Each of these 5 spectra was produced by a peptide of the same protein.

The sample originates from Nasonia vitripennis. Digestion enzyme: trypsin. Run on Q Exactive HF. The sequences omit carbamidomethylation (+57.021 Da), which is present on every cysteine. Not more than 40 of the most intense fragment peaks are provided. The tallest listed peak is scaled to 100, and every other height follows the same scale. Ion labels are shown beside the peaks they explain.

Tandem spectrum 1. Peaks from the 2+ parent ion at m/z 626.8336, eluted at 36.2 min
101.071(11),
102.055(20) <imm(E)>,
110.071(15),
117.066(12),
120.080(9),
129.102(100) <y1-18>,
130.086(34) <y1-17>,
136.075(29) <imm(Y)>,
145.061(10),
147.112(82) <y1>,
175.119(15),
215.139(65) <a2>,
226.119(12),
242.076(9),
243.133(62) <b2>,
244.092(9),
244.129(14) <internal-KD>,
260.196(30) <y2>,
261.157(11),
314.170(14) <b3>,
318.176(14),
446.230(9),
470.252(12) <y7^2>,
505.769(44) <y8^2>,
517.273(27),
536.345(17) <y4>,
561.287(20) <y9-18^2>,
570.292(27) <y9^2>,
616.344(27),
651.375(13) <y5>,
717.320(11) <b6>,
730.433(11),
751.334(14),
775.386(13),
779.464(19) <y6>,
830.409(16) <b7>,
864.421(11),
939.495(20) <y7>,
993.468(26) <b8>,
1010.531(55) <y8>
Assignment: LEACKDLYIK
Chance of being right: 99%

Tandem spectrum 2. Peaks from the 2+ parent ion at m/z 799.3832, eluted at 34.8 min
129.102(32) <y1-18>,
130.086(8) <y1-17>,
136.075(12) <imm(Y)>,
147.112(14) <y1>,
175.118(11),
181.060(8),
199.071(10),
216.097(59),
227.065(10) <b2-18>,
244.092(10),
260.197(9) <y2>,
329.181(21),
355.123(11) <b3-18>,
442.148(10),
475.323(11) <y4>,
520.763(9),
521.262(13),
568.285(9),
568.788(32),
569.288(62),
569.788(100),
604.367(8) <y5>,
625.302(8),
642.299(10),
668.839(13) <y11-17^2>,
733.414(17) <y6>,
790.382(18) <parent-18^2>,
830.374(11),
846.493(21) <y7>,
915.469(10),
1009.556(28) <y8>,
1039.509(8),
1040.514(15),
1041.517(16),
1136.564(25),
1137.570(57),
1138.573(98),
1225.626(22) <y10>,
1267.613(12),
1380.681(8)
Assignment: EDQSEYLEESKIK
Chance of being right: 99%

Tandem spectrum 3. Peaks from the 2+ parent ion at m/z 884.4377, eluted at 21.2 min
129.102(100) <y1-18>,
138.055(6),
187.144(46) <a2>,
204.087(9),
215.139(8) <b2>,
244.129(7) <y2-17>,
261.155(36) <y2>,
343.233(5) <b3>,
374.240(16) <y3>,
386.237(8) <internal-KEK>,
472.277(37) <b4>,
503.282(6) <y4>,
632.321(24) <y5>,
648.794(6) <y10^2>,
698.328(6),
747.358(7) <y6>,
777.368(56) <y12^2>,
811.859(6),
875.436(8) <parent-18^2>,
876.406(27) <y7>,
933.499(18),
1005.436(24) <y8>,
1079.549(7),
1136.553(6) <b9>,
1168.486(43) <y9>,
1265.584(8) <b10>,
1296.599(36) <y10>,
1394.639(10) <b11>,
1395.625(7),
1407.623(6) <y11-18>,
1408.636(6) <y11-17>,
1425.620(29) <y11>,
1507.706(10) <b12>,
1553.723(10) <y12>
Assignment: TIKEKYEEDEELNK
Chance of being right: 99%

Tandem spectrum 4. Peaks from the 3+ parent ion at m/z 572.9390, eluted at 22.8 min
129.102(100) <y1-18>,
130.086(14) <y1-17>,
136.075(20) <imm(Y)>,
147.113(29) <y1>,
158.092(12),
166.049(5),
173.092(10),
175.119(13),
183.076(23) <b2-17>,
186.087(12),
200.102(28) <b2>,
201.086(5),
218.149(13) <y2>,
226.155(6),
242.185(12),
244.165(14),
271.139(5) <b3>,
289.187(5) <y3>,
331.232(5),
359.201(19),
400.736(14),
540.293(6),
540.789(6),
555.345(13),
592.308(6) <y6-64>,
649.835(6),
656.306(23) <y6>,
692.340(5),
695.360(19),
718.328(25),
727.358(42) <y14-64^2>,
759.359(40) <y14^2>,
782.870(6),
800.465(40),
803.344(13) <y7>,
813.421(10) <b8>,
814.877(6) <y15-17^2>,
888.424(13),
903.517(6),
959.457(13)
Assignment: AQALRDASTM[Oxidation]GYM[Oxidation]AAK
Chance of being right: 99%

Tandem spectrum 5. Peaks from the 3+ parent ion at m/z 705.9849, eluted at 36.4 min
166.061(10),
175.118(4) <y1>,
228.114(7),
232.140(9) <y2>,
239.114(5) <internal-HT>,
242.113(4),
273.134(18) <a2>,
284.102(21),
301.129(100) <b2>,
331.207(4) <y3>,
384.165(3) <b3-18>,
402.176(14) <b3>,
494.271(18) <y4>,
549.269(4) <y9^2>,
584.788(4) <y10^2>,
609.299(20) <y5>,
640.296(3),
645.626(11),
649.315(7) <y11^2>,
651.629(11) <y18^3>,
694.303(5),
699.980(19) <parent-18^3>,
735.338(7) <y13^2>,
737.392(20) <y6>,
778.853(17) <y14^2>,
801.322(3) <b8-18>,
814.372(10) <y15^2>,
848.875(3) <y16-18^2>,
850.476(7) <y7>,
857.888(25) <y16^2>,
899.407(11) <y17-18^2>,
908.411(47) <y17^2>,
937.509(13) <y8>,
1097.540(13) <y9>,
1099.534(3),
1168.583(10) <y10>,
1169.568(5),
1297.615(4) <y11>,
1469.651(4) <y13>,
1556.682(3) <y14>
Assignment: YHTSASGDEACSLKDYVGR
Chance of being right: 99%

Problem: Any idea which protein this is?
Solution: Heat shock protein 83 (A0A7M7GKI1).

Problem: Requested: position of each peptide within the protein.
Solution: LEACKDLYIK (69-78), EDQSEYLEESKIK (191-203), TIKEKYEEDEELNK (271-284), YHTSASGDEACSLKDYVGR (457-475), AQALRDASTMGYMAAK (608-623).

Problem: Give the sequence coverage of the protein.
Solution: In residues: 72 of 723, or 10%.